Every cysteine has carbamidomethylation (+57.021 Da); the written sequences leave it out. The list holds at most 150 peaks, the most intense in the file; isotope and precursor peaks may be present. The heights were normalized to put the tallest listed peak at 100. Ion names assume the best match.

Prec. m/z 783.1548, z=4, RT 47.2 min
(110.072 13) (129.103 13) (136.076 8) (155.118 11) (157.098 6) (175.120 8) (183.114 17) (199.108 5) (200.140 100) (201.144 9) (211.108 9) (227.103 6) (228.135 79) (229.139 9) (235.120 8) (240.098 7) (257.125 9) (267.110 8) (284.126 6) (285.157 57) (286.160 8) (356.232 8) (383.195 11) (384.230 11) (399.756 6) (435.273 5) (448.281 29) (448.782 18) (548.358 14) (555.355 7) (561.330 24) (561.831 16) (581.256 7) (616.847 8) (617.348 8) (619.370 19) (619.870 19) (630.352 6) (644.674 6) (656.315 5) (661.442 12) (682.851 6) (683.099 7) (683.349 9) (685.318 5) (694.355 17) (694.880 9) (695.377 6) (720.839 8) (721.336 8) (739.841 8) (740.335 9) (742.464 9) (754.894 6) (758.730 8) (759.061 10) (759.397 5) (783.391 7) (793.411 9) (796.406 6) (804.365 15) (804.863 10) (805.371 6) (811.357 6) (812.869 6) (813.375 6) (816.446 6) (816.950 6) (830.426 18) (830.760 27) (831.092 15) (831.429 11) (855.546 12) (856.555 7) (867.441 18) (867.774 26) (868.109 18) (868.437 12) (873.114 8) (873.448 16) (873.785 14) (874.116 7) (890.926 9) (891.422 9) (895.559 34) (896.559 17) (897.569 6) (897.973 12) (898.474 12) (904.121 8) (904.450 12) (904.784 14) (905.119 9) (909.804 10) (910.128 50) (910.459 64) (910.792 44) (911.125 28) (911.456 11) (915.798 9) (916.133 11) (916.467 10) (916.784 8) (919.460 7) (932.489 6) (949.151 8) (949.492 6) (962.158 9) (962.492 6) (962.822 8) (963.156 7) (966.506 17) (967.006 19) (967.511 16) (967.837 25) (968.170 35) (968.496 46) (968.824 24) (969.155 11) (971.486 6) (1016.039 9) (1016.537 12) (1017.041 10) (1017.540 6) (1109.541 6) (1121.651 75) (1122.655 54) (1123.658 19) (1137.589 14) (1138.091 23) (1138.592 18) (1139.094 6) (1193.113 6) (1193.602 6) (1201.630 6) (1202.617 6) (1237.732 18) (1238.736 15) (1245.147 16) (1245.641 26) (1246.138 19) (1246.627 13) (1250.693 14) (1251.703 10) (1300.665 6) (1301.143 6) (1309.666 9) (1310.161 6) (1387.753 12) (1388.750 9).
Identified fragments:
mz,ion
200.140,a2
228.135,b2
1121.651,y9
285.157,b3
1122.655,y9 isotope
895.559,y7
448.281,y7^2+
830.760,y20^3+ isotope
1245.641,y20^2+ isotope
561.330,y9^2+
1138.091,y18^2+ isotope
967.006,y15^2+ isotope
1123.658,y9 2nd isotope
1246.138,y20^2+ 2nd isotope
830.426,y20^3+
448.782,y7^2+ isotope
1138.592,y18^2+ 2nd isotope
896.559,y7 isotope
966.506,y15^2+
1245.147,y20^2+
873.448,y21^3+ isotope
967.511,y15^2+ 2nd isotope
561.831,y9^2+ isotope
831.092,y20^3+ 2nd isotope
1250.693,y10
1137.589,y18^2+
873.785,y21^3+ 2nd isotope
548.358,y4
129.103,internal-GV-CO
110.072,immonium H
1016.537,y16^2+ isotope
661.442,y5
897.973,y14^2+
898.474,y14^2+ isotope
1387.753,y11
831.429,y20^3+ 3rd isotope
916.133,y22^3+ isotope
384.230,b4
1251.703,y10 isotope
916.467,y22^3+ 2nd isotope
759.061,y18^3+ isotope
1017.041,y16^2+ 2nd isotope
915.798,y22^3+
257.125,internal-QQ
1388.750,y11 isotope
201.144,a2 isotope
1016.039,y16^2+
229.139,b2 isotope
211.108,b2-NH3
286.160,b3 isotope
356.232,a4
175.120,y1
617.348,y10-H2O^2+ isotope
235.120,internal-PH
758.730,y18^3+
267.110,internal-HE
136.076,immonium Y
873.114,y21^3+
616.847,y10-H2O^2+
874.116,y21^3+ 3rd isotope
816.950,y13^2+ isotope
157.098,internal-GV
1193.113,y19-NH3^2+
227.103,internal-EP
1139.094,y18^2+ 3rd isotope
897.569,y7 2nd isotope
399.756,y6^2+
816.446,y13^2+
1017.540,y16^2+ 3rd isotope
1201.630,y19^2+
644.674,y15^3+
759.397,y18^3+ 2nd isotope
435.273,y3
199.108,internal-EP-CO
First choice: NLGVQQSQGWVHYMIHEPEPHILLFR selected as M+1
Assignment confidence: 0.90
Modifications: none
Protein's organism: Homo sapiens
Neutral mass: 3128.590 Da (M+1 peak)

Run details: The sample was obtained from Homo sapiens. Protease for the digest: trypsin. How were the ions fragmented? By HCD.